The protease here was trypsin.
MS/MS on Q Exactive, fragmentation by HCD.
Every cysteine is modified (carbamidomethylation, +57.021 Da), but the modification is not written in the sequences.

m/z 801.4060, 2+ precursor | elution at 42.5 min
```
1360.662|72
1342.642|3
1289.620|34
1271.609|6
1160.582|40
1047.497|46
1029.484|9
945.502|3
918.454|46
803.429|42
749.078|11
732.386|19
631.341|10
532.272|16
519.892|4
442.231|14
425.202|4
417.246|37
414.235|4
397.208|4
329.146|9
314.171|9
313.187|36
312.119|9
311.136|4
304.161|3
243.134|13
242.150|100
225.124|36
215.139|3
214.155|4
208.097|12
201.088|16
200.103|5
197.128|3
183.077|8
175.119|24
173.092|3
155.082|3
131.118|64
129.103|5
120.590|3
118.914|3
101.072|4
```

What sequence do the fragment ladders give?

With m/z 801.4060 and charge 2+, the precursor has a neutral mass of 1600.797 Da.

y ladder from the C-terminus, baseline water + proton = 19.018:
y1 175.119: +156.101 = R
y2 304.161: +129.042 = E
y3 417.246: +113.085 = L/I
y4 532.272: +115.026 = D
y5 631.341: +99.069 = V
y6 732.386: +101.045 = T
y7 803.429: +71.043 = A
y8 918.454: +115.025 = D
y9 1047.497: +129.043 = E
y10 1160.582: +113.085 = L/I
y11 1289.620: +129.038 = E
y12 1360.662: +71.042 = A
MH+ - last y ion: 241.14 = maybe L/I + Q; order not shown

From a start of one proton (1.007), the b ions read from the N-terminal end:
b2 242.150: +241.143 = maybe L/I + Q; order not shown
b3 313.187: +71.037 = A
b4 442.231: +129.044 = E

These steps get as far as {241.143}AELEDATVDLER, leaving the gaps open. Mass does not tell L from I, so L stands for either.

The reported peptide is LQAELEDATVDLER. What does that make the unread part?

LQ accounts for the 241.143 gap (calc. 241.143).
Calculated mass 1600.794 Da; observed 1600.797 Da.

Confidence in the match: secure
Explained peaks:
y_1: 175.119
y_2: 304.161
y_3: 417.246
y_4: 532.272
y_5: 631.341
y_6: 732.386
y_7: 803.429
y_8: 918.454
y_9: 1047.497
y_10: 1160.582
y_11: 1289.620
y_12: 1360.662
b_2: 242.150
b_3: 313.187
b_4: 442.231
y_9-H2O: 1029.484
y_11-H2O: 1271.609
y_12-H2O: 1342.642
b_2-NH3: 225.124
b_4-NH3: 425.202
a_2: 214.155
a_4: 414.235
int(AT-H2O): 155.082
int(AT): 173.092
int(AE-H2O): 183.077
int(QA): 200.103
int(AE): 201.088
int(EL-CO): 215.139
int(EL): 243.134
int(QAE-H2O): 311.136
int(AEL): 314.171
int(QAE): 329.146
imm. Q: 101.072